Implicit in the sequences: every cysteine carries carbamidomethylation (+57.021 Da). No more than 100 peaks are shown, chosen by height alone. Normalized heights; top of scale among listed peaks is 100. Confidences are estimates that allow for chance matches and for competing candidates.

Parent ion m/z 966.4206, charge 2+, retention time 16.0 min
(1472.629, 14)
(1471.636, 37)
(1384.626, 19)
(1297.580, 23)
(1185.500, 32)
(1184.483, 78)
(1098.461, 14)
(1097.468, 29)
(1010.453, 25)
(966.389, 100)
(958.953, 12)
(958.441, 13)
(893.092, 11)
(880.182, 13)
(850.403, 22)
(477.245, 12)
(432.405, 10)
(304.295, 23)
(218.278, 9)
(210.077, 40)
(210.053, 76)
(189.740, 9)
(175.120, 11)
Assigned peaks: 175.120 = y1 +R | 477.245 = y4 +NTS | 850.403 = y8 | 1010.453 = y9 +C | 1097.468 = y10 +S | 1184.483 = y11 +S | 1297.580 = y12 +L | 1384.626 = y13 +S | 1471.636 = y14 +S | 1472.629 = y14 M+1
Leading candidate: SASSQSSLSSCSSAQNTSR
Confidence: 90%
Explained intensity: 43%; Bond coverage: 9 of 18; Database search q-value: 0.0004; Organism: Toxoplasma gondii; Order taken from the database: S1-Q5, S12-Q15, N16-S18

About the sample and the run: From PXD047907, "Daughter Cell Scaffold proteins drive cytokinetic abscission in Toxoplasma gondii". The sample originates from Toxoplasma gondii GT1. Sample details: material: tachyzoites. Enzyme used for proteolysis: trypsin. Instrument used: Q Exactive.